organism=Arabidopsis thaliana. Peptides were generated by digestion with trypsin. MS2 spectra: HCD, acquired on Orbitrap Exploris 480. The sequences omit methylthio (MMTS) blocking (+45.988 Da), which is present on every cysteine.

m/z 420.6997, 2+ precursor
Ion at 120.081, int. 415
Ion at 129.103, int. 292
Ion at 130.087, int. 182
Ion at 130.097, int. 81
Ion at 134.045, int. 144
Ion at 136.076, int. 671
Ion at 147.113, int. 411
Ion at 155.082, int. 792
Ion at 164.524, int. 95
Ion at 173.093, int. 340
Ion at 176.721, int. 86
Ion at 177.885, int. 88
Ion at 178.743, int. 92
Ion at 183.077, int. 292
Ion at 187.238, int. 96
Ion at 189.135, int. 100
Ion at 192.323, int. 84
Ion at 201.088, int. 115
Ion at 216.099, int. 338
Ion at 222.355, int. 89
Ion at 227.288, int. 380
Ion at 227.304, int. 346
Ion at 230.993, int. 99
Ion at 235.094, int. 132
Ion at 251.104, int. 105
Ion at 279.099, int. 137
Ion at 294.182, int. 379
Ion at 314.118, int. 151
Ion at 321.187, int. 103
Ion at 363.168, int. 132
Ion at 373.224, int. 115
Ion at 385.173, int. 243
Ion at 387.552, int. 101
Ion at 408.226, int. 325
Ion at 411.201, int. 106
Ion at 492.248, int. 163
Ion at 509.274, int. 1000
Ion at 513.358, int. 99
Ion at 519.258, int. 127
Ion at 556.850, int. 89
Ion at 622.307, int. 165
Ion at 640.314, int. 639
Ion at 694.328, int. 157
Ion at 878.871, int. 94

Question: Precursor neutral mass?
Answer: 839.385 Da = 2 × (m/z − 1.00728).

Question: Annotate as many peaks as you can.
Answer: 147.113 [y1 +K]; 294.182 [y2 +F]; 408.226 [y3 +N]; 509.274 [y4 +T]; 640.314 [y5 +M]; 201.088 [b2 +EA]; 129.103 [y1-H2O]; 130.087 [y1-NH3]; 492.248 [y4-NH3]; 622.307 [y5-H2O]; 694.328 [y6-NH3]; 183.077 [b2-H2O]; 314.118 [b3-H2O]; 173.093 [a2]; 216.099 [internal TN]; 363.168 [internal TNF]; 120.081 [immonium F]

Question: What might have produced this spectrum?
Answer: EAMTNFK
Assignment confidence: 0.99

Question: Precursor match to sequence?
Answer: The m/z calculates to 420.6996, so the error is +0.1 ppm.

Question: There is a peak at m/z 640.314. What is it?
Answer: Assignment for m/z 640.314: y5, i.e. the last 5 residues (MTNFK), charge 1+.